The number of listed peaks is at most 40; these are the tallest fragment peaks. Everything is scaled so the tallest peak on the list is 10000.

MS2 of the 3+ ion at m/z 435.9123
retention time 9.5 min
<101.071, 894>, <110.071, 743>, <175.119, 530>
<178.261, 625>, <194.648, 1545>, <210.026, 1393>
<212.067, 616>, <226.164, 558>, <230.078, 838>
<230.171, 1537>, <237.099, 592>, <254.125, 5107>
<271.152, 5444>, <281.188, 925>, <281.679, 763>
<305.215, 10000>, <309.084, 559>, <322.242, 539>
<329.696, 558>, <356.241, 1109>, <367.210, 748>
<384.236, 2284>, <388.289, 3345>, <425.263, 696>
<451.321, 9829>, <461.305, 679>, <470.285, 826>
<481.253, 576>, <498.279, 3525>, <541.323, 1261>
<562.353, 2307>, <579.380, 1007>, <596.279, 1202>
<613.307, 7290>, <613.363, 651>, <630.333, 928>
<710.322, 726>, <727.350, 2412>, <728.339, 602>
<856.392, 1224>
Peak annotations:
  451.321 y1 +K(+304.21)
  226.164 y1²⁺
  579.380 y2 +Q
  271.152 b2 +NR
  384.236 b3 +I
  498.279 b4 +N
  613.307 b5 +D
  727.350 b6 +N
  562.353 y2-NH3
  281.679 y2-NH3²⁺
  254.125 b2-NH3
  367.210 b3-NH3
  481.253 b4-NH3
  596.279 b5-NH3
  710.322 b6-NH3
  356.241 a3
  470.285 a4
  230.078 internal-ND
  101.071 immonium Q
  305.215 intact tag
Possible peptides: {"NRINDNQK(+304.21)": "99%"}
Calculated monoisotopic mass: 1304.7122 Da | Explained intensity: 75% | Cleavages seen: 6 of 7 | Protein: Troponin T, cardiac muscle (Tnnt2, P50752) | Position in protein: 279-286 | Precursor neutral mass: 1304.715 Da | Stretches of unproven order: N1-R2

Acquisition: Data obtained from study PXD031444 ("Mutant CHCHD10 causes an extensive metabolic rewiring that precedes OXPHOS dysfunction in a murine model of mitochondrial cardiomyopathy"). Origin (species): Mus musculus. The sample: material: heart. Protease for the digest: trypsin. Instrument used: Orbitrap Fusion Lumos. Fragmentation used: HCD.